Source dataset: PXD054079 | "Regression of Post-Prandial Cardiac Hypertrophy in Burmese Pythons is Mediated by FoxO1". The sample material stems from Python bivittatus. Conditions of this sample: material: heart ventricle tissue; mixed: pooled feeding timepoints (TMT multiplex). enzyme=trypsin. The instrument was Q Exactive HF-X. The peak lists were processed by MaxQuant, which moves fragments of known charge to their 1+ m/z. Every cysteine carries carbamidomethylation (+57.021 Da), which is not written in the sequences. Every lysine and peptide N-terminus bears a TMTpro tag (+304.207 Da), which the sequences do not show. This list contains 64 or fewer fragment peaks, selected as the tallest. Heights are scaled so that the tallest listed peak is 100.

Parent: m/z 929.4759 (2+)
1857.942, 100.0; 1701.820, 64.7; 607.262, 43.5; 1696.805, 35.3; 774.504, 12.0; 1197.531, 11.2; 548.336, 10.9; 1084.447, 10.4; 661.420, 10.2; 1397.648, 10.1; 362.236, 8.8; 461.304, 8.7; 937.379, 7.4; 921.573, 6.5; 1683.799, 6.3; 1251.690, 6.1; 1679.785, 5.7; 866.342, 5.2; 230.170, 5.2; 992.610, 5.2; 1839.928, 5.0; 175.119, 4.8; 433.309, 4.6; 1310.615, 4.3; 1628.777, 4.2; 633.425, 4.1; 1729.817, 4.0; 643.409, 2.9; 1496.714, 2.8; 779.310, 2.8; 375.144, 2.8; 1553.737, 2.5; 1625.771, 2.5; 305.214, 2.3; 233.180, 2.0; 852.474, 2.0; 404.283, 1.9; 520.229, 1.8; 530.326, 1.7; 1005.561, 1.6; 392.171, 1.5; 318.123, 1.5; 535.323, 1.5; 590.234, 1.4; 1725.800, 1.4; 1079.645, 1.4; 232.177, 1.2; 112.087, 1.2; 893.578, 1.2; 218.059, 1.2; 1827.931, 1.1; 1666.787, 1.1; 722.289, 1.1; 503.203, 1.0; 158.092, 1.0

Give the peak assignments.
[(112.087, "immonium R-NH3"), (158.092, "y1-NH3+"), (175.119, "y1+"), (218.059, "int. GC"), (305.214, "tag ion"), (318.123, "y2-NH3+"), (362.236, "b1+"), (375.144, "y3-NH3+"), (392.171, "y3+"), (433.309, "a2+"), (461.304, "b2+"), (503.203, "y5-NH3+"), (520.229, "y5+"), (530.326, "b3-H2O+"), (548.336, "b3+"), (590.234, "y6-NH3+"), (607.262, "y6+"), (633.425, "a4+"), (643.409, "b4-H2O+"), (661.420, "b4+"), (722.289, "y7+"), (774.504, "b5+"), (779.310, "y8+"), (866.342, "y9+"), (893.578, "a6+"), (921.573, "b6+"), (937.379, "y10+"), (992.610, "b7+"), (1079.645, "b8+"), (1084.447, "y11+"), (1197.531, "y12+"), (1251.690, "b10+"), (1310.615, "y13+"), (1397.648, "y14+"), (1496.714, "y15+"), (1857.942, "precursor+")]

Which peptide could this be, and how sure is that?
GVSILFASGDSGAGCR - 99%

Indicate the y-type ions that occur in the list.
y1, y3, y5, y6, y7, y8, y9, y10, y11, y12, y13, y14 and y15.

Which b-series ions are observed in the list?
b1, b2, b3, b4, b5, b6, b7, b8 and b10.

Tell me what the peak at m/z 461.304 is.
Ion: b2+. m/z: 461.304. Corresponds to the first 2 residues (GV), charge 1+.